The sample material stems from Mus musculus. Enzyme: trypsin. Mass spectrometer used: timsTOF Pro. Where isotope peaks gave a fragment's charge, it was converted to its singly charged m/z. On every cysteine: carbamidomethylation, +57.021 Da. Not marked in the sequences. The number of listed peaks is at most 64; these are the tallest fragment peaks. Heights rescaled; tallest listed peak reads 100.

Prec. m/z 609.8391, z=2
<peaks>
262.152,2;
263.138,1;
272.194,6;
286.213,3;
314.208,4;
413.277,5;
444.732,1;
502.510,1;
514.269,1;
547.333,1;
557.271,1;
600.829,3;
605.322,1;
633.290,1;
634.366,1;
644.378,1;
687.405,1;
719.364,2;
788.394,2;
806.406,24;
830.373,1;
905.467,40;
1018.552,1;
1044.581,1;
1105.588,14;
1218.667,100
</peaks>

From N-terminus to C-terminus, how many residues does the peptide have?
Its length is 10 residues.

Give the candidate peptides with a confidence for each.
1. IK[Lactyl]VSNTLESR, probability 90%

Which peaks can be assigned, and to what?
1218.67 prec; 905.47 y8; 806.41 y7; 1105.59 y9; 413.28 b3; 314.21 b2; 286.21 a2; 600.83 prec-H2O(2+); 719.36 y6; 262.15 y2; 788.39 y7-H2O; 444.73 y8-NH3(2+); 514.27 b9-NH3(2+); 605.32 y5

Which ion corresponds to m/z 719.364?
mz=719.364; ion=y6; description=the last 6 residues (NTLESR), charge 1+

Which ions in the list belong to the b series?
b2 and b3.

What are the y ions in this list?
y2, y5, y6, y7, y8 and y9.